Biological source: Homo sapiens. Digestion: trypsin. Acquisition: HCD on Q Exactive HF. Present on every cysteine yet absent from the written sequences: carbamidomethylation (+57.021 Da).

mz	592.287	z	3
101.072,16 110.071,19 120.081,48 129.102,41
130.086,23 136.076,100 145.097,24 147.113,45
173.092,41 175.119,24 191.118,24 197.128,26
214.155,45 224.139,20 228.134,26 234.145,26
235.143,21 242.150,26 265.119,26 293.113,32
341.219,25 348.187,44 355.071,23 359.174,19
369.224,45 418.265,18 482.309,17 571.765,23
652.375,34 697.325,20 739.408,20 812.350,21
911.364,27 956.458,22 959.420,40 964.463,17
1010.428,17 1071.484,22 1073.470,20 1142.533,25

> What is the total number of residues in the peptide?
Number of residues: 16.

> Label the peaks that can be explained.
y1 (147.113) | y4 (418.265) | y6 (652.375) | y7 (739.408) | y9 (956.458) | y10 (1071.484) | y11 (1142.533) | y11²⁺ (571.765) | b2 (242.150) | b3 (341.219) | y1-H2O (129.102) | y1-NH3 (130.086) | b2-H2O (224.139) | a1 (101.072) | a2 (214.155) | internal YE-CO (265.119) | internal YE (293.113) | immonium H (110.071) | immonium Y (136.076)

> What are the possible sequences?
QLVYEADGCSPHGTLK, very high, 99%

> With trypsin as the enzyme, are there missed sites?
None were missed.

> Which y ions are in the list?
y1, y4, y6, y7, y9, y10 and y11.